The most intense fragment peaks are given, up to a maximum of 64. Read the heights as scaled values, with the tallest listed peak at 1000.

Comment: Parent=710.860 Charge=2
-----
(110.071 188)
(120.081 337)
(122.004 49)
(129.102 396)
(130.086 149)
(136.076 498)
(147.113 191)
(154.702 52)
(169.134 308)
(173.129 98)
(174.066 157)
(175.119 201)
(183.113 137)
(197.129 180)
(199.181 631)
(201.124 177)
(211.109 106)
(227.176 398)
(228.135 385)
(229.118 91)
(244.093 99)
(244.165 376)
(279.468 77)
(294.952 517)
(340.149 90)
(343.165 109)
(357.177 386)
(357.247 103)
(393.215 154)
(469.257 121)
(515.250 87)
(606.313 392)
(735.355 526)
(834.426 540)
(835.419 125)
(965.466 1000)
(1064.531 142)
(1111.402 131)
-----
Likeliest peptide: LNEVMVEHFFR, 90%
Theoretical neutral mass: 1419.6969 Da; Bond coverage: 8 of 10; Protein: E3 ubiquitin-protein transferase RMND5A (RMND5A, Q9H871); Species: Homo sapiens; Neutral mass: 1419.705 Da
Assignments: 110.071 is Imm-H, 120.081 is Imm-F, 175.119 is y1, 201.124 is int EV-CO, 211.109 is b2-NH3, 228.135 is b2, 229.118 is int EV, 244.093 is int NE, 340.149 is b3-NH3, 357.177 is b3, 469.257 is y3, 606.313 is y4, 735.355 is y5, 834.426 is y6, 965.466 is y7, 1064.531 is y8

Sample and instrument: This sample is of Homo sapiens origin. Fragmented by HCD.